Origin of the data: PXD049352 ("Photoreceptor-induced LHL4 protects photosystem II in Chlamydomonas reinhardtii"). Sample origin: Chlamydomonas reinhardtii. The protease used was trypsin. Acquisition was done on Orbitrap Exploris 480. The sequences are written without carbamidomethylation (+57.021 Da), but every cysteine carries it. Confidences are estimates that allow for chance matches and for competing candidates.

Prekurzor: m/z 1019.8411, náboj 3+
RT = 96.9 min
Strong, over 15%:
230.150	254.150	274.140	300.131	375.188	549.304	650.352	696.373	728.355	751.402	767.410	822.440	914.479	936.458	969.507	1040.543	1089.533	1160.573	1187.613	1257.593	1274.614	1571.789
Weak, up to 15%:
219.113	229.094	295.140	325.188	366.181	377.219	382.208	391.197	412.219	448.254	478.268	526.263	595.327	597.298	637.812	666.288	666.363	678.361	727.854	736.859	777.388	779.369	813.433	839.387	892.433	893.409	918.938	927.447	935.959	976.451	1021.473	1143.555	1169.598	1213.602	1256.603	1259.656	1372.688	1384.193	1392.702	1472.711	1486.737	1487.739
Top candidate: GPVQNLDDHLANPTVNNAFAFATKFTPSA
Conf.: confident, 99%
Mods: none
Elemental formula: C137H205N37O43
Error: +0.7 ppm
Intensity explained: 80%
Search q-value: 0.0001
Residues whose order the peaks leave open: G1-V3, N5-D8, P13-T14, N17-A18, K24-F25, P27-A29
Peak identities: y3 274.140; y4 375.188; y6 650.352; y7 751.402; y8 822.440; y9 969.507; y10 1040.543; y11 1187.613; y13 1372.688; y14 1486.737; b3 254.150; b4 382.208; b8 839.387; b9 976.451; b10 1089.533; b11 1160.573; b12 1274.614; b12++ 637.812; b14 1472.711; b14++ 736.859; b15 1571.789; b18++ 935.959; b26++ 1392.702; y11-H2O 1169.598; b11-NH3 1143.555; b12-H2O 1256.603; b12-NH3 1257.593; b14-H2O++ 727.854; b14-NH3++ 728.355; b15-H2O++ 777.388; b18-NH3++ 927.447; b26-NH3++ 1384.193; internal-AF 219.113; internal-NN 229.094; internal-TK 230.150; internal-NNA 300.131; internal-PVQ 325.188; internal-DHL 366.181; internal-TKF 377.219; internal-AFAT 391.197; internal-NPTV 412.219; internal-FATK 448.254; internal-TKFT 478.268; internal-PTVNN 526.263; internal-PTVNNA 597.298; b18++ isotope 936.458; y14 isotope 1487.739